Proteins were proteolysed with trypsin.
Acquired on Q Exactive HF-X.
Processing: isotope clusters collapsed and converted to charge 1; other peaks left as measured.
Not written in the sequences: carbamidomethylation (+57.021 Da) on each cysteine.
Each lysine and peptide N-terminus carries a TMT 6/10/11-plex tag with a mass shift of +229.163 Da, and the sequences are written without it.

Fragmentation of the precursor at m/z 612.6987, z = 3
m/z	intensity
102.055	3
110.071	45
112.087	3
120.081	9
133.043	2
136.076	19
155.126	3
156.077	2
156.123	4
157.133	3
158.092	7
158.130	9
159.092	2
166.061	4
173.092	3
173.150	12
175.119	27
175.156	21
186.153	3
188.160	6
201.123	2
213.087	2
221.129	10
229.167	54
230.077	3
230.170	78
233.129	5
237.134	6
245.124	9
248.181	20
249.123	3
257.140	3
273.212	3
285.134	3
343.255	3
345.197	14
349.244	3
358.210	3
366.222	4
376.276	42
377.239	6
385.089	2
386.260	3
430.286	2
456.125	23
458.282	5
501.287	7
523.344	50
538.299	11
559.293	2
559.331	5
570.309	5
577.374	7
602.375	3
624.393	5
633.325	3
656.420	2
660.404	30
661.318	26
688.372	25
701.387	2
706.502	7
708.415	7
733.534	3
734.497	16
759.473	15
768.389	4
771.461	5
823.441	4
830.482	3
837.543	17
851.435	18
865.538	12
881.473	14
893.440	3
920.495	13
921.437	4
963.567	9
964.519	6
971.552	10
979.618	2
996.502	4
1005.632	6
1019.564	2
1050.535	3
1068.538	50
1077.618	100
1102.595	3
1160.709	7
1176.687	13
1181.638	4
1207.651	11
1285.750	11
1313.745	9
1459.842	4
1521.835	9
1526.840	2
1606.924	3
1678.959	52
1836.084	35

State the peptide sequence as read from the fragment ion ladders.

Converting the precursor at m/z 612.6987 (3+) to neutral mass gives 1835.074 Da.

y ions, from the C-terminus, starting at water plus a proton (19.018):
y1 376.276: +357.258 = K(+229.16)
y2 523.344: +147.068 = F
y3 660.404: +137.060 = H
y4 759.473: +99.069 = V
y6 971.552: +212.079 = a gap (could be D + P, in either order)
y7 1102.595: +131.043 = M
y8 1459.842: +357.247 = K(+229.16)
From the last y ion to the whole peptide (MH+): 376.24 = F with the terminal +229.16

The b series goes from the N-terminus, and its starting value is a proton (1.007):
b1 377.239: +376.232 = F with the terminal +229.16
b2 734.497: +357.258 = K(+229.16)
b3 865.538: +131.041 = M
b5 1077.618: +212.080 = a gap (could be D + P, in either order)
b6 1176.687: +99.069 = V
b7 1313.745: +137.058 = H
Going from the last b ion to the whole peptide (MH+ minus water): 504.33 = a gap (could be F + K(+229.16), in either order)

Together the steps give FKM[212.080 Da]VHFK, with each open stretch written as its mass.

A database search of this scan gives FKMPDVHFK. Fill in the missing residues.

212.080 Da is PD, whose residues add up to 212.080.
Total: 1835.074 Da calculated, 1835.074 Da from the precursor.

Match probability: 0.99
Assignments:
110.071  imm. H
120.081  imm. F
230.170  intact tag
349.244  a1
376.276  y1
377.239  b1
523.344  y2
660.404  y3
701.387  internal KMPD
706.502  a2
734.497  b2
759.473  y4
837.543  a3
865.538  b3
971.552  y6
1077.618  b5
1102.595  y7
1176.687  b6
1285.750  a7
1313.745  b7
1459.842  y8
1836.084  prec